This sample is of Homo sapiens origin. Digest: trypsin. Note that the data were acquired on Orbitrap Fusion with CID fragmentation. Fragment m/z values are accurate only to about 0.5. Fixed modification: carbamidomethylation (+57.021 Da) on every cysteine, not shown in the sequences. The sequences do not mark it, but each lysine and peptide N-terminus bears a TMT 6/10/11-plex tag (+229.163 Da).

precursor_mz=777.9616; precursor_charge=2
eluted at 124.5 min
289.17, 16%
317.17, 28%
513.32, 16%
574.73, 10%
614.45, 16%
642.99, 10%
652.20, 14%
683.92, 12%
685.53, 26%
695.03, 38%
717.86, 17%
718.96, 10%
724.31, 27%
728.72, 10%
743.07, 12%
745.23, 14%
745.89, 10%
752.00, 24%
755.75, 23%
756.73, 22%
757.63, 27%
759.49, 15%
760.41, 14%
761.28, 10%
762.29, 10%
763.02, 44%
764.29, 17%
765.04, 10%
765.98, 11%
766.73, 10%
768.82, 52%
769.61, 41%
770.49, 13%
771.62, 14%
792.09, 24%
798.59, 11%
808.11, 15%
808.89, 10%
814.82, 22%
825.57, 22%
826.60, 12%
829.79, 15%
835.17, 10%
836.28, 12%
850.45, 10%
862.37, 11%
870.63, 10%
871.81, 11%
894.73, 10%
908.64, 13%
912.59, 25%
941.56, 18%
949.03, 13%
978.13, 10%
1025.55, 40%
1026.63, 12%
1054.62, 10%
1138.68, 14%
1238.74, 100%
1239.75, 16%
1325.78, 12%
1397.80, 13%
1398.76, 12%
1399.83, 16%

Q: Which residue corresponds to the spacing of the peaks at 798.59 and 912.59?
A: Measured gap 114.00 versus residue mass 114.04: a match to asparagine (N).

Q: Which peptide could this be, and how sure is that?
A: SPSLALNIIQNR - firm, 99%

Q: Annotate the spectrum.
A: 1238.74 is y11 | 768.82 is precursor-18^2+ | 1025.55 is b8 | 317.17 is b1 | 685.53 is b5 | 912.59 is b7 | 941.56 is y8 | 614.45 is b4 | 513.32 is y4-17 | 1239.75 is y11 isotope | 289.17 is y2 or a1 | 1138.68 is b9 | 1026.63 is b8 isotope | 798.59 is b6 | 1054.62 is y9 | 870.63 is y7

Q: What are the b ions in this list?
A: b1, b4, b5, b6, b7, b8 and b9.

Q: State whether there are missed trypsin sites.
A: It has none.

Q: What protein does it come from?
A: RNA cytidine acetyltransferase (NAT10, Q9H0A0), residues 787 to 798.

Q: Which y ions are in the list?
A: y7, y8, y9 and y11.